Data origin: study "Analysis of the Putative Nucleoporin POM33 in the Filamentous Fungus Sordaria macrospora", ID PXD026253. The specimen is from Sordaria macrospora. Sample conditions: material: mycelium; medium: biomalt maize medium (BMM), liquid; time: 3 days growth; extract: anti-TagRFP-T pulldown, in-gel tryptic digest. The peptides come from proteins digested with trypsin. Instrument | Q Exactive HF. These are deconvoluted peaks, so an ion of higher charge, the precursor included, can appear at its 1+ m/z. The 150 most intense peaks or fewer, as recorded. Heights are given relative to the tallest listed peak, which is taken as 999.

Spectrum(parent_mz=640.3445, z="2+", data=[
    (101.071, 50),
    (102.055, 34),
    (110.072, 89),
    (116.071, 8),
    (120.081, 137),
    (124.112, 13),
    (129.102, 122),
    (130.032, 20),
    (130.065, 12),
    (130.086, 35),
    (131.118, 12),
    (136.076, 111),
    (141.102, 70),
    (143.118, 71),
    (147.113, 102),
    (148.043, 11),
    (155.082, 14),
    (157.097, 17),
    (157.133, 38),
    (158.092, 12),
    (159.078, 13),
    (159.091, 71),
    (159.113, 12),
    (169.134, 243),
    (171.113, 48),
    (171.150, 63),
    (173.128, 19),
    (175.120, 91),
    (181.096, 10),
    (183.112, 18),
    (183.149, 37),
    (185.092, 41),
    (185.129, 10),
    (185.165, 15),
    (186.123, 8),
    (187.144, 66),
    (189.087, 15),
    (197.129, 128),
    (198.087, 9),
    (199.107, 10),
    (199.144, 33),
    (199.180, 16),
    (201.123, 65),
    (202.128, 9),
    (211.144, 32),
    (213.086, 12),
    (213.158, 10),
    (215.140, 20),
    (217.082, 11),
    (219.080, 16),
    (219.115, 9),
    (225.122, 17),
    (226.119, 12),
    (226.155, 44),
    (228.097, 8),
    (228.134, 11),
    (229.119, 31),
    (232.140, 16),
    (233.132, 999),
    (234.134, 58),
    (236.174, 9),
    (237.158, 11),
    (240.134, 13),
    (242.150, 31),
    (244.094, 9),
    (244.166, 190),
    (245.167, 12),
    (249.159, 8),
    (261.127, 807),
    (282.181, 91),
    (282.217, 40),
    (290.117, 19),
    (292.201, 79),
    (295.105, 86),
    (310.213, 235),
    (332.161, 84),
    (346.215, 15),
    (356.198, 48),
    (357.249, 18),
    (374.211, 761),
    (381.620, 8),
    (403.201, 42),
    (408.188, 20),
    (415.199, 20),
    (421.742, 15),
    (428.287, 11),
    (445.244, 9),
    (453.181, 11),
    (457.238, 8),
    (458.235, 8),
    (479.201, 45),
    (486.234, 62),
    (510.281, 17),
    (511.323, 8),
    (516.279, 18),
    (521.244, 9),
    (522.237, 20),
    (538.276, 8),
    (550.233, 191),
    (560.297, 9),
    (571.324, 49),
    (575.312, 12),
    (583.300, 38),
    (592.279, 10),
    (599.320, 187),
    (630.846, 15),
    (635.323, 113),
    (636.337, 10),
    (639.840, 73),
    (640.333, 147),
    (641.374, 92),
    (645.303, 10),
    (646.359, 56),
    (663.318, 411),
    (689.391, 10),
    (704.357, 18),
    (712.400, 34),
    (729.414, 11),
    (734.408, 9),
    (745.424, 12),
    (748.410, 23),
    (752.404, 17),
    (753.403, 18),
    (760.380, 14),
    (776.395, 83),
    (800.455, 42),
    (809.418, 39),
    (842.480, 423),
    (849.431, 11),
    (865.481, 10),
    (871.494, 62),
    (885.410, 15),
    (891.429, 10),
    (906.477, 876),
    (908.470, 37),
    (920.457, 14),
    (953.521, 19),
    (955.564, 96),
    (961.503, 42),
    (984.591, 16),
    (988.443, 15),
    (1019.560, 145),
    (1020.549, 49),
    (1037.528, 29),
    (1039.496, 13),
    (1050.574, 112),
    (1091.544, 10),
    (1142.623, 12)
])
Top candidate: M[Oxidation]ILPYAM[Oxidation]ALPK, almost certain
Modifications: oxidation on M1 and oxidation on M7; Calculated mass: 1278.6716 Da; Share of listed intensity explained: 64%; Bonds covered: 8 of 10; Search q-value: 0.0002; Source protein: DUF1295-domain-containing protein (SMACR_00167, A0A8S8ZFG2); Location: 1-11; Protein's organism: Sordaria macrospora
Peak assignments: 147.113: y1+, 244.166: y2+, 357.249: y3+, 428.287: y4+, 646.359: y6+, 809.418: y7+, 906.477: y8+, 1019.560: y9+, 510.281: y9++, 261.127: b2+, 374.211: b3+, 129.102: y1-H2O+, 130.086: y1-NH3+, 226.155: y2-H2O+, 511.323: y5-CH4SO+, 745.424: y7-CH4SO+, 842.480: y8-CH4SO+, 955.564: y9-CH4SO+, 197.129: b2-CH4SO+, 310.213: b3-CH4SO+, 356.198: b3-H2O+, 233.132: a2+, 346.215: a3+, 157.133: int(AL-CO), 183.149: int(LP-CO), 185.129: int(AL), 211.144: int(LP), 219.080: int(AM[Oxidation]), 282.181: int(ALP), 290.117: int(AM[Oxidation]A), 332.161: int(PYA), 403.201: int(AM[Oxidation]AL), 445.244: int(LPYA), 453.181: int(YAM[Oxidation]A), 550.233: int(PYAM[Oxidation]A), 663.318: int(PYAM[Oxidation]AL), 136.076: Y immonium, 234.134: a2+ M+1, 245.167: y2+ M+1